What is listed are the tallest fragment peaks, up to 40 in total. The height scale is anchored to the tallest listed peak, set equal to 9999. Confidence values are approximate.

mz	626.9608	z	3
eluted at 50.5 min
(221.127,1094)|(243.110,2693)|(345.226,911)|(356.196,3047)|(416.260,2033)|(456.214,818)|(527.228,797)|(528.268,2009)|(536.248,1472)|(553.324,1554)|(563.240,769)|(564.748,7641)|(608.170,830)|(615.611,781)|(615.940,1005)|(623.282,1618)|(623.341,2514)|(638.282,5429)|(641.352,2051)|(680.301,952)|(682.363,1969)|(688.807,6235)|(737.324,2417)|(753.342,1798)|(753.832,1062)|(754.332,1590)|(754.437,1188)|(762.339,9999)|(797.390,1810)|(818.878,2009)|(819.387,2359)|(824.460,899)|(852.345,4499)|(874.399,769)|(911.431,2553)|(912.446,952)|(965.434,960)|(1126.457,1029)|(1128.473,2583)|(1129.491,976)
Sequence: NQIFTFGC[+57.0215]NDEHALGR, 0.99
Chemical formula: C80H119N25O26S
Theoretical neutral mass: 1877.8479 Da
Matched intensity: 69%
Observed mass: 1877.861 Da
Assigned peaks: 243.110 -> b2; 345.226 -> y3; 356.196 -> b3; 416.260 -> y4; 456.214 -> y8++; 527.228 -> y9-H2O++; 553.324 -> y5; 564.748 -> y10++; 638.282 -> y11++; 680.301 -> y12-NH3++; 682.363 -> y6; 688.807 -> y12++; 753.342 -> y13-H2O++; 753.832 -> y13-NH3++; 754.332 -> y13-NH3++ isotope; 762.339 -> y13++; 797.390 -> y7; 818.878 -> y14++; 819.387 -> y14++ isotope; 874.399 -> y15-NH3++; 911.431 -> y8; 1128.473 -> y10

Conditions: Sample organism: Adineta vaga. Sample conditions: material: whole animal soluble protein extract. Protease for the digest: trypsin. Instrument | timsTOF Pro.